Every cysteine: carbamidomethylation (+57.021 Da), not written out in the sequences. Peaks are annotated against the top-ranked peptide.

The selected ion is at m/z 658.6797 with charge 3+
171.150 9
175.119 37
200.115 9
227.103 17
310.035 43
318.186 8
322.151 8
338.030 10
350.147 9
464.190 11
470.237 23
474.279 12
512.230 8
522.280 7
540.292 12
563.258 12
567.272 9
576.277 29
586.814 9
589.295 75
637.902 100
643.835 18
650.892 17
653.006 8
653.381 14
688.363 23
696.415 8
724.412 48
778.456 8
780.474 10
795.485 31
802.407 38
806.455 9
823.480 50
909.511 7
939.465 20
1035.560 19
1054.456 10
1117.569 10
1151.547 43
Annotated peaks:
m/z 589.295: y5
m/z 823.480: b8
m/z 724.412: b7
m/z 1151.547: y10
m/z 802.407: y7
m/z 175.119: y1
m/z 795.485: a8
m/z 576.277: y10 2+
m/z 470.237: y8 2+
m/z 688.363: y6
m/z 939.465: y8
m/z 1035.560: b10
m/z 643.835: b12 2+
m/z 540.292: b5
m/z 563.258: int(PDHNV)
m/z 464.190: int(PDHN)
m/z 200.115: b1
m/z 586.814: b11 2+
m/z 350.147: int(PDH)
m/z 806.455: b8-NH3
m/z 567.272: y10-H2O 2+
m/z 318.186: b6-H2O 2+
m/z 653.006: precursor-NH3 3+
m/z 696.415: a7
m/z 522.280: b5-H2O
Best candidate: (+43.01)-RPAATLAVPDHNVPTTDR [75%] or something else [25%]

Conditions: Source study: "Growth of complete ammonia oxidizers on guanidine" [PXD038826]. The sample was taken from Candidatus Nitrospira inopinata. Proteolysis: trypsin. Note that the data were acquired on Q Exactive HF with HCD fragmentation.